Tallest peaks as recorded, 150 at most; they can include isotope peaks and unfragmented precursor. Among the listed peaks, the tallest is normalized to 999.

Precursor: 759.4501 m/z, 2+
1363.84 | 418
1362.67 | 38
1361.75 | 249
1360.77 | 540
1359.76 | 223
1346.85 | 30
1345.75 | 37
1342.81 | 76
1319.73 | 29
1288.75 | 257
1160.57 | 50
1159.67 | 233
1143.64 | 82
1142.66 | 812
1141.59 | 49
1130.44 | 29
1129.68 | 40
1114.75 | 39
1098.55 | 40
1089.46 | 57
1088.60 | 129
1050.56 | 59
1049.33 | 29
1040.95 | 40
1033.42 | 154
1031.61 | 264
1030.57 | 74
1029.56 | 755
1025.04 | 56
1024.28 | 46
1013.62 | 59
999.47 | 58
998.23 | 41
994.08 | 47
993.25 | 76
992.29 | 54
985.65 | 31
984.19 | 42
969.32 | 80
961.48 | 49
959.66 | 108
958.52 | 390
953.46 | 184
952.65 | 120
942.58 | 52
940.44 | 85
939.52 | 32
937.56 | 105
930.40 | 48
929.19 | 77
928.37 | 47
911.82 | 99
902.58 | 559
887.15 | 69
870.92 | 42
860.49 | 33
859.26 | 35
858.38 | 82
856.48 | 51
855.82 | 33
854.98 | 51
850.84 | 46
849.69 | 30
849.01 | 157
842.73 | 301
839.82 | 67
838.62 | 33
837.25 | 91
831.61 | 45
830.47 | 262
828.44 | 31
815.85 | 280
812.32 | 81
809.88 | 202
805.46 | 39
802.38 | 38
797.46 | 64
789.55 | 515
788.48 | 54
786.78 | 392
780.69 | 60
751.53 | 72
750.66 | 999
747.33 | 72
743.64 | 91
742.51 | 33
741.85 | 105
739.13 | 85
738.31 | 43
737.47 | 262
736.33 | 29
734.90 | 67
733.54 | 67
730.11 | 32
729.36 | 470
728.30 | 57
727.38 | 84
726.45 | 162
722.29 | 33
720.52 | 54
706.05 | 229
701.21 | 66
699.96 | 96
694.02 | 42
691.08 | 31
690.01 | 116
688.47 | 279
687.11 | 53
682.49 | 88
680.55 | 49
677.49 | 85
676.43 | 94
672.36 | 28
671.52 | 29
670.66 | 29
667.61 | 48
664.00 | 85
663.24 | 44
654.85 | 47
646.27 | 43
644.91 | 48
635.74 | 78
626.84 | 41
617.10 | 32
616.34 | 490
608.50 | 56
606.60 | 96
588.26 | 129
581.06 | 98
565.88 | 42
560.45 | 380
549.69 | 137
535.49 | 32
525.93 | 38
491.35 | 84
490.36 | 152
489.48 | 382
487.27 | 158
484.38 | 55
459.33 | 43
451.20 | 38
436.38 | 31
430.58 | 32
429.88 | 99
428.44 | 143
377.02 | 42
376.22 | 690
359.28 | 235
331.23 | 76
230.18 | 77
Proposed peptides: {"[+229.1629]-EQELTQAIK[+229.1629]": "near certain, 99%"}
Mods: a TMT 6/10/11-plex tag on the N-terminus and a TMT 6/10/11-plex tag on K9 | Formula: C61[13C]8H118N14[15N]2O21 | Calculated mass: 1516.8867 Da | Precursor mass error: -0.7 ppm | Bonds covered: 8 of 8 | Protein match: ESF1 homolog (ESF1, Q9H501) | Protein positions: 801-809 | Observed mass: 1516.886 Da | Order not fixed by the main ion series: none
Peak identities: a1 = 331.23; b1 or y1-NH3 = 359.28; y1 = 376.22; a2 = 459.33; b2 = 487.27; y2 = 489.48; y2 isotope = 490.36; y3 = 560.45; a3 = 588.26; b3 = 616.34; y4 = 688.47; b4 = 729.36; p-H2O++ = 750.66; y5 = 789.55; b5 = 830.47; b5 isotope = 831.61; y6 = 902.58; b6-H2O = 940.44; b6 = 958.52; b6 isotope = 959.66; y7-H2O = 1013.62; b7 = 1029.56; b7 isotope = 1030.57; y7 = 1031.61; b8 = 1142.66; b8 isotope = 1143.64; y8 = 1159.67; y8 isotope = 1160.57

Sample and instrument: organism=Homo sapiens. Experimental condition: fraction: 18. The digesting enzyme was trypsin. Acquired on Orbitrap Fusion Lumos with CID. Low-resolution MS/MS; allow 0.5 m/z on fragment masses.